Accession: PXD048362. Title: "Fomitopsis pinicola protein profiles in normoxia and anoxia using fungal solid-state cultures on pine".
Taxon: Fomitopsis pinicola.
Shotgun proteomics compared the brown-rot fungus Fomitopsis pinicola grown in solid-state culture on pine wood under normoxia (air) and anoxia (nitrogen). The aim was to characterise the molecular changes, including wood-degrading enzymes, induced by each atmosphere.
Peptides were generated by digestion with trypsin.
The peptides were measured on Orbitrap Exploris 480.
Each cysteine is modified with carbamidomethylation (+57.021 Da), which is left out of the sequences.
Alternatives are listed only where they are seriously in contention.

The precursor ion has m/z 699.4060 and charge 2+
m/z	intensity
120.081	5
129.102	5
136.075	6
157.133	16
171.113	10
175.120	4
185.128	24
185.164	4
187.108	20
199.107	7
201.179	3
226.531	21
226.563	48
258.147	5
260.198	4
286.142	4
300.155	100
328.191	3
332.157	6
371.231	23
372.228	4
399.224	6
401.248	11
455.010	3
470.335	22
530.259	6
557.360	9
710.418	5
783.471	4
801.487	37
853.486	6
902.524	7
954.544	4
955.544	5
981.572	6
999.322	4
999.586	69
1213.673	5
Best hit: IADVPTPFSPLLK
Estimated confidence: almost certain
Other contenders: none
Calculated monoisotopic mass: 1396.7966 Da
Precursor error: +0.6 ppm
Intensity explained: 73%
Backbone bonds with an ion: 8 of 12
Neutral mass: 1396.797 Da
Cleavage: one end was not made by the enzyme
What each peak is:
120.081 → Imm-F
129.102 → y1-H2O
157.133 → a2
171.113 → internal PT-CO
185.128 → b2
199.107 → internal PT
260.198 → y2
286.142 → internal ADV
300.155 → b3
332.157 → internal PFS
371.231 → a4
399.224 → b4
401.248 → y7++
470.335 → y4
530.259 → internal PTPFS
557.360 → y5
783.471 → y7-H2O
801.487 → y7
902.524 → y8
981.572 → y9-H2O
999.586 → y9
1213.673 → y11